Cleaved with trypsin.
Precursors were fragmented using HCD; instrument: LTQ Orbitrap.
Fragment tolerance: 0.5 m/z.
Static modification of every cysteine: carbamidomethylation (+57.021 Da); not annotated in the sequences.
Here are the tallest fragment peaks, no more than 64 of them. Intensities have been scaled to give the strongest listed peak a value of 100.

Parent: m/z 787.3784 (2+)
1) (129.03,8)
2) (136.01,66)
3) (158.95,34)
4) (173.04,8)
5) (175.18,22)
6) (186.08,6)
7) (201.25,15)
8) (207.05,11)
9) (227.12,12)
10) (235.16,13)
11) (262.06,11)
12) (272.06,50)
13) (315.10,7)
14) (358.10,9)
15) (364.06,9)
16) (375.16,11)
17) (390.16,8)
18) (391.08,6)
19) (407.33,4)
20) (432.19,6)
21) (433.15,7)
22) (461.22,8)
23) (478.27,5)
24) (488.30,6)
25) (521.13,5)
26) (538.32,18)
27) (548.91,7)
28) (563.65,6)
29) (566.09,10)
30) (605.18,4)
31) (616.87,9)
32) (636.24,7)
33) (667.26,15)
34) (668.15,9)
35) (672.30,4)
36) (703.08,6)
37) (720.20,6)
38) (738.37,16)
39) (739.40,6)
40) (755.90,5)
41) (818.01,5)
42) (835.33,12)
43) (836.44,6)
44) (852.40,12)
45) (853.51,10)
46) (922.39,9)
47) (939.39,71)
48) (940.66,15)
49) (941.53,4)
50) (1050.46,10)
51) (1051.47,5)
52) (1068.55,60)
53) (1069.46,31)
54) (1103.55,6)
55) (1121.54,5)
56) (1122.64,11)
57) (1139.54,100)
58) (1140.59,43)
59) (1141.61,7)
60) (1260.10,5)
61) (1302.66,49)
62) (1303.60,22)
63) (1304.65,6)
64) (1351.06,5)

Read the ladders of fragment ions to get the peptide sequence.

Precursor m/z 787.3784, charge 2+, neutral mass 1572.742 Da.

y series read C-terminus first; origin at water plus a proton (19.018):
y1 175.18: +156.16 = R
y2 262.06: +86.88 = S
y3 375.16: +113.10 = L/I
y4 538.32: +163.16 = Y
y5 667.26: +128.94 = E
y6 738.37: +71.11 = A
y7 852.40: +114.03 = N
y8 939.39: +86.99 = S
y9 1068.55: +129.16 = E
y10 1139.54: +70.99 = A
y11 1302.66: +163.12 = Y
Subtracting the last y ion from MH+: 271.09 = a gap that fits D + R (order open)

b ions read from the N-terminal end; the starting point is a proton (1.007):
b2 158.95: +157.94 = a gap that fits A + S, or G + T (order open)
b3 272.06: +113.11 = L/I

What the steps support is <157.94>LYAESNAEYLSR; they leave the rest open. L is written for L/I.

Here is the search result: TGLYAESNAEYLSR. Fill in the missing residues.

157.94: TG, 158.069 by calculation
Whole peptide: calculated 1572.742 Da, measured 1572.742.

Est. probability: 99%
Labelled peaks: y(1) at 175.18; y(2) at 262.06; y(3) at 375.16; y(4) at 538.32; y(5) at 667.26; y(6) at 738.37; y(7) at 852.40; y(8) at 939.39; y(9) at 1068.55; y(10) at 1139.54; y(11) at 1302.66; b(2) at 158.95; b(3) at 272.06; y(3)-17 at 358.10; y(4)-17 at 521.13; y(6)-18 at 720.20; y(7)-17 at 835.33; y(8)-17 at 922.39; y(8)-18(2+) at 461.22; y(9)-18 at 1050.46; y(10)-18 at 1121.54; b(5)-18 at 488.30; a(4) at 407.33; a(5) at 478.27; Y immonium at 136.01; y(6) iso1 at 739.40; y(9) iso1 at 1069.46; y(10) iso1 at 1140.59; y(11) iso1 at 1303.60